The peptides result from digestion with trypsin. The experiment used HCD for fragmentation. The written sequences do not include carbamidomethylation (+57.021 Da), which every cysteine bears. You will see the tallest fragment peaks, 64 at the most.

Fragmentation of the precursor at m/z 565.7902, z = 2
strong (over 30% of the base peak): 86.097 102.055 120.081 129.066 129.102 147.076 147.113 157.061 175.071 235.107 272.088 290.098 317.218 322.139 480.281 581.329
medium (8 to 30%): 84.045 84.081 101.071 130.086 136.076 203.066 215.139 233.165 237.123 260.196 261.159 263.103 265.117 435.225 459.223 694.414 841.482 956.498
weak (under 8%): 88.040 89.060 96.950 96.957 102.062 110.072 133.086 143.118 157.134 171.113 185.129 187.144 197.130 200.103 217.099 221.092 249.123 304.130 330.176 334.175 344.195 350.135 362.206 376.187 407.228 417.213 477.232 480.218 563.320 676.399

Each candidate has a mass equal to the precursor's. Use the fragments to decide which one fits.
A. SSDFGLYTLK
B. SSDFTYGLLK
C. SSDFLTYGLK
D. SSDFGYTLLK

C = SSDFLTYGLK. Ion types: b and y; matched: 7 for A, 7 for B, 9 for C and 7 for D.

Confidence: fairly confident
Competing matches: SSDFLTYGIK (doubtful)
Peaks accounted for for the first candidate: imm F at 120.081; a2 at 147.076; b2-H2O at 157.061; imm L/I at 86.097; b2 at 175.071; y1 at 147.113; b3-H2O at 272.088; y3 at 317.218; y5 at 581.329; int. DF-CO at 235.107; y1-H2O at 129.102; y4 at 480.281; b3 at 290.098; int. TYG at 322.139; y6 at 694.414; imm K-NH3 at 84.081; int. DF at 263.103; y1-NH3 at 130.086; imm Y at 136.076; y2 at 260.196; int. FL-CO at 233.165; int. TY at 265.117; y7 at 841.482; int. LTYG at 435.225; int. TY-CO at 237.123; int. LT at 215.139; int. SD at 203.066; int. FL at 261.159; int. YG at 221.092; int. DFL at 376.187; int. GL-CO at 143.118; int. LT-CO at 187.144; int. SDF at 350.135; imm D at 88.040; int. DFLT at 477.232; int. FLT-H2O at 344.195; int. TYG-H2O at 304.130; int. YGL at 334.175; y6-H2O at 676.399; int. GL at 171.113; int. FLT at 362.206; y5-H2O at 563.320; int. LT-H2O at 197.130